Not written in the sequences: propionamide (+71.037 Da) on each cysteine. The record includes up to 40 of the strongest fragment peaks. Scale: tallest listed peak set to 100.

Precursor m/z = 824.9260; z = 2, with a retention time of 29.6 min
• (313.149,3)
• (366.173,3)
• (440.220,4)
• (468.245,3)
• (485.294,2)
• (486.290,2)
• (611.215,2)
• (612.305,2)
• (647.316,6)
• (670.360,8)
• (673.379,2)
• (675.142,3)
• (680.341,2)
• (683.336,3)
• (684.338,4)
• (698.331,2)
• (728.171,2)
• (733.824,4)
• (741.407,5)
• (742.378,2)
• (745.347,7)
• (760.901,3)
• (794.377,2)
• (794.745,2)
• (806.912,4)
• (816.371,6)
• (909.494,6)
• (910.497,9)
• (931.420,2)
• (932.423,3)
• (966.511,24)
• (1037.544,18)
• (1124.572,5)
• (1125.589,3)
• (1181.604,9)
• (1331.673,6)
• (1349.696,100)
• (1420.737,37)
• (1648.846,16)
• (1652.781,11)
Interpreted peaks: 313.149 = int PAGS; 468.245 = b5; 612.305 = b7; 670.360 = y7; 683.336 = b8; 741.407 = y8; 909.494 = y10; 966.511 = y11; 1037.544 = y12; 1124.572 = y13; 1181.604 = y14; 1331.673 = y16-18; 1349.696 = y16; 1420.737 = y17; 1648.846 = precursor
Best hit: EVAPAGSAGPAAGQGPGVR
Assignment confidence: very strong, 99%
Alternative assignments: none
Theoretical neutral mass: 1647.8329 Da
Precursor error: +2.8 ppm
Backbone bonds with an ion: 9 of 18
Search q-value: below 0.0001
Species: Homo sapiens
Measured neutral mass: 1647.837 Da

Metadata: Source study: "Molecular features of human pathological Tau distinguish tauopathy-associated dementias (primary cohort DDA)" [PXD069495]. Sample source (organism): Homo sapiens. Sample details: material: cerebral cortex; clinical group: chronic traumatic encephalopathy; extract: sarkosyl-insoluble fraction. Digestion was done with trypsin. Spectra were acquired on timsTOF Pro.